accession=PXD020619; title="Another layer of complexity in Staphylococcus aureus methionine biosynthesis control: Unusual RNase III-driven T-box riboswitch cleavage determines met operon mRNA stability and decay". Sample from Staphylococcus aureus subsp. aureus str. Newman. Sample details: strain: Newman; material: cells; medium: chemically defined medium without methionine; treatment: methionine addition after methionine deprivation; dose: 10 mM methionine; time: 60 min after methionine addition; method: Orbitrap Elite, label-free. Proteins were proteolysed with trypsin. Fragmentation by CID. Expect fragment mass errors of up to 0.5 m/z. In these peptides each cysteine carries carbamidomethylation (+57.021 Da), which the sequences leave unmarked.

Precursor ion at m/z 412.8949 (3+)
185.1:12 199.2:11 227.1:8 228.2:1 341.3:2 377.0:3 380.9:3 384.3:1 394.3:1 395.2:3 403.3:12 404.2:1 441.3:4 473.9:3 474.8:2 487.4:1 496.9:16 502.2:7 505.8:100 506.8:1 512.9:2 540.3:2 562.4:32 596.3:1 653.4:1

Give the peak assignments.
- y3 +NNR, 403.3
- y6 2+ +LVH, 377.0
- y7 2+ +E, 441.3
- y8 2+ +E, 505.8
- y9 2+ +L, 562.4
- b2 +IL, 227.1
- y8-H2O 2+, 496.9
- a2, 199.2
- y3 isotope, 404.2

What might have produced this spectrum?
ILEELVHNNR
Posterior probability: 0.99

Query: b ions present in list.
b2.

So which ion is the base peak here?
The m/z 505.8 peak is y8 2+, meaning the last 8 residues (EELVHNNR), charge 2+.